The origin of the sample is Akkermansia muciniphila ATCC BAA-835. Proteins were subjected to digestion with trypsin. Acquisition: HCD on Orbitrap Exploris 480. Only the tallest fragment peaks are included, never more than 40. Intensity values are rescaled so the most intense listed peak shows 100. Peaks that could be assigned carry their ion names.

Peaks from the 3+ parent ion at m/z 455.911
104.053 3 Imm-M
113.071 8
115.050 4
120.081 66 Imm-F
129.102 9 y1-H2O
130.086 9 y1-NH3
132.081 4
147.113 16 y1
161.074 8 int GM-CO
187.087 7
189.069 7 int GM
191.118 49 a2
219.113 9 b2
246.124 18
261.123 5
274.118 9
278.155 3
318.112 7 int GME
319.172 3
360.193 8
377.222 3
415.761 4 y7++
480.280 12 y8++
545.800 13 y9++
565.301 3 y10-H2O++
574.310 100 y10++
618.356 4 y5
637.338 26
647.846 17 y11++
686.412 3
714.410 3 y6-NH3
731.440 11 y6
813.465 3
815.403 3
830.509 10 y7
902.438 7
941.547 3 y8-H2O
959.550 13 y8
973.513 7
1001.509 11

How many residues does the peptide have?
12 residues long.

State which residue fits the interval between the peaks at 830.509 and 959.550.
A difference of 129.041 is observed; it matches glutamate (E), residue mass 129.043.

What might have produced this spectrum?
AFGMEVLRESVK
Estimated probability: 0.99

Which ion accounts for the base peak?
m/z: 574.310 | Ion: y10++ | Description: the last 10 residues (GMEVLRESVK), charge 2+